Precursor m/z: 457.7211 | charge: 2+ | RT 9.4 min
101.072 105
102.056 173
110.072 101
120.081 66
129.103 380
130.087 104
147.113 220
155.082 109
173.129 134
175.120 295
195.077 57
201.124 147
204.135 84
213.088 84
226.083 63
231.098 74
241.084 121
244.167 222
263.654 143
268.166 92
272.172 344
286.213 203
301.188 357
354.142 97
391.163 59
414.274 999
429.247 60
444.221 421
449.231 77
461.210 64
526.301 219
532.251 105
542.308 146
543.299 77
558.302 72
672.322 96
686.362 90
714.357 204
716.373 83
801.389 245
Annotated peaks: 147.11 y1, 204.14 y2, 301.19 y3, 429.25 y5, 526.30 y6, 263.65 y6++, 129.10 y1-H2O, 130.09 y1-NH3, 241.08 b2-H2O, 102.06 a1, 231.10 a2
Proposed sequence: EEEPGAPGK selected as M+1 [90%]
Formula: C38H60N10O16
Theoretical neutral mass: 912.4189 Da
Bonds covered: 5 of 8

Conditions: The sample under study is from Homo sapiens. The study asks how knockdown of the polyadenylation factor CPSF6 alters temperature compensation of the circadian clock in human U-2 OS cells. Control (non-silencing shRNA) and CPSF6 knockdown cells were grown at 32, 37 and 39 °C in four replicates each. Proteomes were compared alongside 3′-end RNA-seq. Conditions of this sample: strain: U-2 OS; material: cells. Proteins were subjected to digestion with trypsin. Precursors were fragmented using HCD; instrument: Q Exactive HF.